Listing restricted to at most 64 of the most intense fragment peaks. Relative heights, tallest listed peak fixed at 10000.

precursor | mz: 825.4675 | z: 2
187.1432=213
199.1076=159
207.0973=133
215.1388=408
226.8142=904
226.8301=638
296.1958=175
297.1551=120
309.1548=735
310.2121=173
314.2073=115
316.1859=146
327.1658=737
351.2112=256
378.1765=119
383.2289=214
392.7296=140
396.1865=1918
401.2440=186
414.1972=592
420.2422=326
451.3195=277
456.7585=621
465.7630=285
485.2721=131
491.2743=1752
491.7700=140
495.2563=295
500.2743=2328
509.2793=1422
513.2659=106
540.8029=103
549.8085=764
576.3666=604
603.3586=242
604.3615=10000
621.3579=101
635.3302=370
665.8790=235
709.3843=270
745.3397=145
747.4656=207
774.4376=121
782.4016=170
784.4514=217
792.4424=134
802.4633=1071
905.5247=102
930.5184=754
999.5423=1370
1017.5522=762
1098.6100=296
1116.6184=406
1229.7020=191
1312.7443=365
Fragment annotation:
207.10,y2
420.24,b1
491.27,b2
604.36,b3
802.46,b5
930.52,b6
1017.55,b7
1116.62,b8
1229.70,b9
784.45,b5-H2O
999.54,b7-H2O
1098.61,b8-H2O
1312.74,b10-H2O
576.37,a3
187.14,int LT-CO
199.11,int PT
215.14,int LT
296.20,int VLT-H2O
309.15,int PTQ-H2O
314.21,int VLT
316.19,int TIT
327.17,int PTQ
383.23,int AIPT
414.20,int PTQS
513.27,int PTQSV
Best match: [TMTpro]-DAIPTQSVLTITS
P(correct): 99%
Monoisotopic mass: 1648.9208 Da
Precursor mass error: -0.2 ppm
Cleavages seen: 9 of 12
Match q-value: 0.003
Observed mass: 1648.920 Da
Specificity: one end was not made by the enzyme
Order not shown by the fragments: P4-T5, T10-I11, T12-S13

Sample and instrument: Digestion was done with trypsin. Acquisition instrument: Orbitrap Fusion Lumos.